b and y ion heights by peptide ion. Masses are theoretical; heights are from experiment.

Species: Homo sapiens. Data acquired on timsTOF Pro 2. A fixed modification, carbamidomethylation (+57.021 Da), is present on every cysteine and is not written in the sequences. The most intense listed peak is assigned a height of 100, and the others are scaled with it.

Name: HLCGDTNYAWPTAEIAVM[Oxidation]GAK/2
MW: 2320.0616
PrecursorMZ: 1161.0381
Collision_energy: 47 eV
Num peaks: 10
251.150 100 b_2
583.229 67 b_5
592.312 92 y_6
684.277 58 b_6
798.320 85 b_7
961.383 91 b_8
1032.420 76 b_9
1103.577 49 y_11
1218.500 44 b_10
1289.656 58 y_12

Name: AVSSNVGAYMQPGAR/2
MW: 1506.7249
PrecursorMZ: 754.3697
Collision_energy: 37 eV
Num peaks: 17
400.230 54 y_4
459.220 10 b_5
528.289 35 y_5
558.288 52 b_6
615.310 24 b_7
659.329 30 y_6
686.347 46 b_8
822.393 100 y_7
849.410 30 b_9
893.430 15 y_8
950.451 64 y_9
980.451 26 b_10
1049.520 31 y_10
1108.509 22 b_11
1163.563 18 y_11
1205.562 23 b_12
1337.627 15 y_13

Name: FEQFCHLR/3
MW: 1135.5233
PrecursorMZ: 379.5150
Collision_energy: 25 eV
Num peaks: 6
288.203 100 y_2
405.177 77 b_3
425.262 100 y_3
585.293 55 y_4
732.361 53 y_5
860.420 77 y_6

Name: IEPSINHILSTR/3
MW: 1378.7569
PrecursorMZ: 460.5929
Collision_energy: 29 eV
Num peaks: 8
340.187 56 b_3
476.283 62 y_4
509.290 40 b_9^2+
520.796 70 y_9^2+
569.322 100 y_10^2+
589.367 47 y_5
726.426 60 y_6
840.469 51 y_7